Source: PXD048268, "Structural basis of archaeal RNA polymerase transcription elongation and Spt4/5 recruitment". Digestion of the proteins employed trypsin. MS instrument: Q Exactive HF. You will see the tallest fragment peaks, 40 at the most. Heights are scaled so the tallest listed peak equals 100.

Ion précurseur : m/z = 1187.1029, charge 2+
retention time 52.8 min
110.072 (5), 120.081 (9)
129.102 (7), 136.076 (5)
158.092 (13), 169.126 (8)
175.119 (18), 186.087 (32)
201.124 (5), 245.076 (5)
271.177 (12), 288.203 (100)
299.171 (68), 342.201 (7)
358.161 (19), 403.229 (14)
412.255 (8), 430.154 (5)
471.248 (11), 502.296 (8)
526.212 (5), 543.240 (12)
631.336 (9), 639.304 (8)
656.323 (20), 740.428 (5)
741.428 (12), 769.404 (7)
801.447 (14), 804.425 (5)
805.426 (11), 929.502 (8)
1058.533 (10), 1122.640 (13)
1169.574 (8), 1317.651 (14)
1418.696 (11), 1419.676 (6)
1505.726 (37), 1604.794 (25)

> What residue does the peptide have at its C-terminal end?
Arginine, i.e. R.

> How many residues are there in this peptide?
The peptide has 21 residues.

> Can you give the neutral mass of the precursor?
M = (m/z − 1.00728) × 2 = 2372.191 Da.

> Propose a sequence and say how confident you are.
#1 NAIIDEIVSTMQEQGLEVDIR (prob. 0.99)

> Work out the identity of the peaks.
y(1) = 175.119, y(2) = 288.203, y(3) = 403.229, y(4) = 502.296, y(5) = 631.336, y(7) = 801.447, y(8) = 929.502, y(11) = 1317.651, y(12) = 1418.696, y(13) = 1505.726, y(14) = 1604.794, b(2) = 186.087, b(3) = 299.171, b(4) = 412.255, b(6) = 656.323, b(7) = 769.404, b(6)-17 = 639.304, b(11)-18 = 1169.574, a(2) = 158.092, a(3) = 271.177, internal DE = 245.076, internal IID = 342.201, internal IDE = 358.161, internal IIDE = 471.248

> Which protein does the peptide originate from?
DNA-directed RNA polymerase subunit Rpo1C (rpo1C, Q8U0M5), residues 285 to 305.

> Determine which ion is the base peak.
It is y(2) at m/z 288.203: the last 2 residues (IR), charge 1+.

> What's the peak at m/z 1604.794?
m/z 1604.794: y(14), the last 14 residues (VSTMQEQGLEVDIR), charge 1+.

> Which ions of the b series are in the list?
b2, b3, b4, b6 and b7.